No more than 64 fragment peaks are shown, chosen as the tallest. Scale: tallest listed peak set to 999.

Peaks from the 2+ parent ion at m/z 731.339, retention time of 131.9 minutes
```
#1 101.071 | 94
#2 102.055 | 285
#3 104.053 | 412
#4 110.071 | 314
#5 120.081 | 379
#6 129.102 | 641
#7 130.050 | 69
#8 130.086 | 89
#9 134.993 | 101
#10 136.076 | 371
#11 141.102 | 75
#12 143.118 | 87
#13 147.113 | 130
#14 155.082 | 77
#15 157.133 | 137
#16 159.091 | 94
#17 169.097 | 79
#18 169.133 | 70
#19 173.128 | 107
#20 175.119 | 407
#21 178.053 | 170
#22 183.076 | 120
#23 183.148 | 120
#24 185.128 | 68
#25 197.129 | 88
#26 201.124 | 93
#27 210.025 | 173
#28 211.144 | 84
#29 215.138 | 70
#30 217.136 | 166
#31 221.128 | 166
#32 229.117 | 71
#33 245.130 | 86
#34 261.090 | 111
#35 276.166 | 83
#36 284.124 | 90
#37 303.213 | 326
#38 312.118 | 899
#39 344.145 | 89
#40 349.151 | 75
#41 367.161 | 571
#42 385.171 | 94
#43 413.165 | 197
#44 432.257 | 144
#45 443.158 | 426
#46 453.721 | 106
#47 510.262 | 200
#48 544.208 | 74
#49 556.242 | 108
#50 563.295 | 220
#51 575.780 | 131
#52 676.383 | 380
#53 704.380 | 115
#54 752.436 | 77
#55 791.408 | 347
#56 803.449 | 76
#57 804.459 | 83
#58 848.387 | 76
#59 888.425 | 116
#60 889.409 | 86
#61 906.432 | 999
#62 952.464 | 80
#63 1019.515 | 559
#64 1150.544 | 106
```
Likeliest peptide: [Gln->pyro-Glu]-QAEMLDDLMEKR - firm, 99%
PTMs: cyclisation to pyroglutamate on the N-terminus | Share of listed intensity explained: 57% | Bonds covered: 10 of 11 | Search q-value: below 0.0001 | Stretches of unproven order: Q1-A2
Fragment ions:
```
#1 101.071 | 94 imm Q
#2 102.055 | 285 imm E
#3 104.053 | 412 imm M
#4 110.071 | 314 n/a
#5 120.081 | 379 n/a
#6 129.102 | 641 n/a
#7 130.050 | 69 n/a
#8 130.086 | 89 n/a
#9 134.993 | 101 n/a
#10 136.076 | 371 n/a
#11 141.102 | 75 n/a
#12 143.118 | 87 n/a
#13 147.113 | 130 n/a
#14 155.082 | 77 a2
#15 157.133 | 137 n/a
#16 159.091 | 94 n/a
#17 169.097 | 79 n/a
#18 169.133 | 70 n/a
#19 173.128 | 107 n/a
#20 175.119 | 407 y1
#21 178.053 | 170 n/a
#22 183.076 | 120 b2
#23 183.148 | 120 n/a
#24 185.128 | 68 n/a
#25 197.129 | 88 n/a
#26 201.124 | 93 LD-CO internal
#27 210.025 | 173 n/a
#28 211.144 | 84 n/a
#29 215.138 | 70 n/a
#30 217.136 | 166 ML-CO internal
#31 221.128 | 166 n/a
#32 229.117 | 71 LD internal
#33 245.130 | 86 ML internal
#34 261.090 | 111 EM internal
#35 276.166 | 83 n/a
#36 284.124 | 90 a3
#37 303.213 | 326 y2
#38 312.118 | 899 b3
#39 344.145 | 89 LDD internal
#40 349.151 | 75 n/a
#41 367.161 | 571 n/a
#42 385.171 | 94 n/a
#43 413.165 | 197 n/a
#44 432.257 | 144 y3
#45 443.158 | 426 b4
#46 453.721 | 106 y7++
#47 510.262 | 200 y8++
#48 544.208 | 74 n/a
#49 556.242 | 108 b5
#50 563.295 | 220 y4
#51 575.780 | 131 y9++
#52 676.383 | 380 y5
#53 704.380 | 115 n/a
#54 752.436 | 77 n/a
#55 791.408 | 347 y6
#56 803.449 | 76 n/a
#57 804.459 | 83 n/a
#58 848.387 | 76 n/a
#59 888.425 | 116 y7-H2O
#60 889.409 | 86 y7-NH3
#61 906.432 | 999 y7
#62 952.464 | 80 n/a
#63 1019.515 | 559 y8
#64 1150.544 | 106 n/a
```

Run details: Organisms in this study: Homo sapiens and Mus musculus. The protein sample was treated with trypsin for digestion. For these measurements the instrument was Q Exactive.